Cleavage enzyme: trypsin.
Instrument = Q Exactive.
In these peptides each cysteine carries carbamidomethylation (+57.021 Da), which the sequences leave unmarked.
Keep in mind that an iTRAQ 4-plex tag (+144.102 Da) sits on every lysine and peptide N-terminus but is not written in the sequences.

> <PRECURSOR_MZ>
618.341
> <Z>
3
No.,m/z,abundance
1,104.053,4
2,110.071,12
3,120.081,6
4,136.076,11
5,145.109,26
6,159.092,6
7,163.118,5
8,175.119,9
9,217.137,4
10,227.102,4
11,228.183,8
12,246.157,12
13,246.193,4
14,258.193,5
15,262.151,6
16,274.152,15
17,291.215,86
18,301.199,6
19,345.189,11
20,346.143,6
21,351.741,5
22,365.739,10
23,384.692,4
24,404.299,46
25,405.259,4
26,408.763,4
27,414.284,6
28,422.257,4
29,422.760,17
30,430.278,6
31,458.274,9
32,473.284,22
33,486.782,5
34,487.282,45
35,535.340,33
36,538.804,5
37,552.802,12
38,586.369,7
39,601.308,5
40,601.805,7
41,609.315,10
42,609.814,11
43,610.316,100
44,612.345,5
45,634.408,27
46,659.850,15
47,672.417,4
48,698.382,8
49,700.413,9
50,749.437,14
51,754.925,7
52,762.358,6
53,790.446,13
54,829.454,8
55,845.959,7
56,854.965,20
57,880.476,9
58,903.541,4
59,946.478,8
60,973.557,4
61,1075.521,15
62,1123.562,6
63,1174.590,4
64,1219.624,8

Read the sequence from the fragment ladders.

In neutral form, the 3+ precursor at m/z 618.341 has a mass of 1852.001 Da.

With water plus a proton (19.018) as the starting point, the y ladder from the C-terminus reads:
y1 291.215: +272.197 = K(+144.10)
y2 404.299: +113.084 = L/I
y3 535.340: +131.041 = M
y4 634.408: +99.068 = V
y5 749.437: +115.029 = D
y6 880.476: +131.039 = M
y8 1123.562: +243.086 = a gap that fits D + Q, or E + N, or G + W (order open)
Remaining mass between the last y ion and MH+: 729.45 = a gap, left open

b ladder as read from the N-terminus, with a proton (1.007) as the base:
b1 274.152: +273.145 = E with the terminal +144.10
b2 345.189: +71.037 = A
b3 458.274: +113.085 = L/I
b 973.557: +515.283 = a gap, left open
b 1219.624: +246.067 = a gap that fits D + M (order open)

Between the cleavages of b 458.274 and y 1123.562, by the precursor mass: 272.18 = K(+144.10)

That gives EALK(243.086 Da)MDVMLK; these steps do not settle the rest. L is written for L/I.

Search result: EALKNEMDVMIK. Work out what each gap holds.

- NE: calculated 243.086, observed 243.086
The whole peptide comes to 1852.016 Da, against 1852.001 measured.

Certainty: fairly high, 90%
Ions assigned: 291.215 = y1, 404.299 = y2, 535.340 = y3, 634.408 = y4, 749.437 = y5, 880.476 = y6, 1123.562 = y8, 698.382 = y9++, 754.925 = y10++, 790.446 = y11++, 274.152 = b1, 345.189 = b2, 458.274 = b3, 365.739 = b4++, 422.760 = b5++, 973.557 = b6, 487.282 = b6++, 552.802 = b7++, 1219.624 = b8, 610.316 = b8++, 659.850 = b9++, 601.308 = b8-H2O++, 601.805 = b8-NH3++, 246.157 = a1, 430.278 = a3, 612.345 = precursor-H2O+++, 346.143 = internal-MDV, 104.053 = M immonium, 145.109 = tag ion